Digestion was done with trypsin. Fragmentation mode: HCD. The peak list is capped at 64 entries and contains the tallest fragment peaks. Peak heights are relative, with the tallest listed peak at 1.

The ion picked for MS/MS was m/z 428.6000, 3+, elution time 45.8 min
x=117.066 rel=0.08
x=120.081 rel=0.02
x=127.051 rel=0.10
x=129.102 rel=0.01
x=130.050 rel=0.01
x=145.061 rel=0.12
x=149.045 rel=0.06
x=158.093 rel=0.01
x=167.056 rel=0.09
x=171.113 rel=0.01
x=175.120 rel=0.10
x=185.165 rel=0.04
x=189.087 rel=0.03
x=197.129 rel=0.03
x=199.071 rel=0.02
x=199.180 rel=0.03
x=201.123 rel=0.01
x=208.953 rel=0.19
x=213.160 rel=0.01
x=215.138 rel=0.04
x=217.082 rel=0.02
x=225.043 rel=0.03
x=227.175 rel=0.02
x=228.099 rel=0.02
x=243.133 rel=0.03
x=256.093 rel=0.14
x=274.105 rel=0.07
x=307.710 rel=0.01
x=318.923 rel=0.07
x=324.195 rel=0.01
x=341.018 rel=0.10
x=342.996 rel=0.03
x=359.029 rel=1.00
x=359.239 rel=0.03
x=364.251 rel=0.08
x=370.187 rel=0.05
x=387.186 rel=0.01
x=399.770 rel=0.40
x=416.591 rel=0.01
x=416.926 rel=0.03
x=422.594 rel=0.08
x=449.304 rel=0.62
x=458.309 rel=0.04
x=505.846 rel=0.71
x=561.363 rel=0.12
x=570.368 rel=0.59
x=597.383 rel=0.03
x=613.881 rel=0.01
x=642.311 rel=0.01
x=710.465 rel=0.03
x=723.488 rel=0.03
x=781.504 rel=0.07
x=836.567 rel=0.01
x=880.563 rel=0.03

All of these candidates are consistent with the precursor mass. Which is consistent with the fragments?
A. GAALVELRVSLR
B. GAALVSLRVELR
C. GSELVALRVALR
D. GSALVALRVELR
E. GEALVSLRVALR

GSELVALRVALR, candidate C. Compare the matched b and y ions: 2 for A, 2 for B, 13 for C, 4 for D and 6 for E.

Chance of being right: 99%
Annotation: a2 = 117.066 | b2-H2O = 127.051 | b2 = 145.061 | y1-NH3 = 158.093 | int. VA = 171.113 | y1 = 175.120 | int. LV-CO = 185.165 | int. SE-CO = 189.087 | int. SE-H2O = 199.071 | int. LV = 213.160 | int. EL-CO = 215.138 | int. SE = 217.082 | int. EL = 243.133 | b3-H2O = 256.093 | b3 = 274.105 | y5^2+ = 307.710 | y3 = 359.239 | y6^2+ = 364.251 | b4 = 387.186 | y7^2+ = 399.770 | p-H2O^3+ = 422.594 | y8^2+ = 449.304 | y4 = 458.309 | y9^2+ = 505.846 | y10-H2O^2+ = 561.363 | y10^2+ = 570.368 | y5-NH3 = 597.383 | y11^2+ = 613.881 | y6-NH3 = 710.465 | y7-NH3 = 781.504